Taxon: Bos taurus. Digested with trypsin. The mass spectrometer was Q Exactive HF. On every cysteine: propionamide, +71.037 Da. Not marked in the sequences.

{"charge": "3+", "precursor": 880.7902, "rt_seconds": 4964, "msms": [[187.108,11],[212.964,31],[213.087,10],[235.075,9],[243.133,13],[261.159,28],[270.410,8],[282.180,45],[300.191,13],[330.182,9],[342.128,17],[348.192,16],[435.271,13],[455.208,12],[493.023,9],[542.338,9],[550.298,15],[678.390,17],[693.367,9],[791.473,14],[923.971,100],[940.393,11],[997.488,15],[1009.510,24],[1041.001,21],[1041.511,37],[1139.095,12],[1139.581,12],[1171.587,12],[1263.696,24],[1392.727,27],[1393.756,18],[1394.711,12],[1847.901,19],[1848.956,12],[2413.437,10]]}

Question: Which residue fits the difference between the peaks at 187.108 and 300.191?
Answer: Gap 113.083: leucine or isoleucine (L/I), residue mass 113.084.

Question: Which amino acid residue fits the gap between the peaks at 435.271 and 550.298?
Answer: For a gap of 115.027, the match is aspartate (D), with residue mass 115.027.

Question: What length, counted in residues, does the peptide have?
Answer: It contains 22 residues.

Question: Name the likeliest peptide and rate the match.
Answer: VSIFLSM(ox)PDEIETEEIIKDIFR
Certainty: 0.99

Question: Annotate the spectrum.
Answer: b2 (187.108); internal-PD (213.087); internal-SM(ox) (235.075); internal-EI (243.133); internal-IF (261.159); b3-H2O (282.180); b3 (300.191); internal-SIF-H2O (330.182); internal-PDE (342.128); internal-SIF (348.192); y3 (435.271); internal-PDEI (455.208); b5-H2O (542.338); y4 (550.298); y5 (678.390); y6 (791.473); y15^2 (923.971); y16^2 (997.488); y17^2 (1041.001); y17^2 M+1 (1041.511); y10 (1263.696); y11 (1392.727)

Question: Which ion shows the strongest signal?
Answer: m/z 923.971 is identified as y15^2, representing the last 15 residues (PDEIETEEIIKDIFR), charge 2+.

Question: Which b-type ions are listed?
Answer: b2 and b3.